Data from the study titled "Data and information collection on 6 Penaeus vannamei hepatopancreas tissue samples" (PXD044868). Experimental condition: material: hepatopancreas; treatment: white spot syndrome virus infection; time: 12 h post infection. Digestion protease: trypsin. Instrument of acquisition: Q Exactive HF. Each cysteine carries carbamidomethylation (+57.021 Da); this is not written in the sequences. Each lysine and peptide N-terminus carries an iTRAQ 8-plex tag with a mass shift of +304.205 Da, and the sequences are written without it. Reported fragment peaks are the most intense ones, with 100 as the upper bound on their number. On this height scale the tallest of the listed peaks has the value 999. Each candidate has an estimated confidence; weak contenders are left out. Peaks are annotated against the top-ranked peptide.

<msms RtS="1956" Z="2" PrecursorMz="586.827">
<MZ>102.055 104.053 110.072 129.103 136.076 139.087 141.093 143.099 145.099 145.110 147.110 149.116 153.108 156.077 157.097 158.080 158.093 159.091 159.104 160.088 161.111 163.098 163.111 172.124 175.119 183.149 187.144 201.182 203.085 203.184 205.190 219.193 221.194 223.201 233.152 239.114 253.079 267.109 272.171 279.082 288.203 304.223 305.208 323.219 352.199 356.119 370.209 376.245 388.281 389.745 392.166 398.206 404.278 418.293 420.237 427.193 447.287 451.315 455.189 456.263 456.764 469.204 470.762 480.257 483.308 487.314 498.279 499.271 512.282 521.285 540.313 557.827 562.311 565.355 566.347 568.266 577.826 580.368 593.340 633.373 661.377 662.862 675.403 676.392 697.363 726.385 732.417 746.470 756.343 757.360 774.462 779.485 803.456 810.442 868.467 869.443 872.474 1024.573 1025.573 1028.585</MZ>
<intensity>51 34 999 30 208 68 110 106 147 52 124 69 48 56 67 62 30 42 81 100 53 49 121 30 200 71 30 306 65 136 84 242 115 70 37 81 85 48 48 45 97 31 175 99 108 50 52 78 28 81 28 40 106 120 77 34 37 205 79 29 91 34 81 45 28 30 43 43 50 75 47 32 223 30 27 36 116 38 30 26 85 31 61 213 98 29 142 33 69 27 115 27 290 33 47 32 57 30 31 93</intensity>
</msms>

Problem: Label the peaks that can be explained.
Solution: 110.072 imm(H), 233.152 y2, 352.199 y3-H2O, 370.209 y3, 376.245 b1, 447.287 b2, 470.762 b7^2+, 480.257 y5-H2O, 512.282 b8-H2O^2+, 521.285 b8^2+, 562.311 b3, 577.826 p-H2O^2+, 593.340 y6-H2O, 675.403 b4, 726.385 y7, 732.417 b5, 803.456 b6

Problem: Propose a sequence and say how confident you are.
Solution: AADIGAHTL
Assignment confidence: almost certain
Other candidates: none

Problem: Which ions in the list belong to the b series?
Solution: b1, b2, b3, b4, b5, b6, b7 and b8.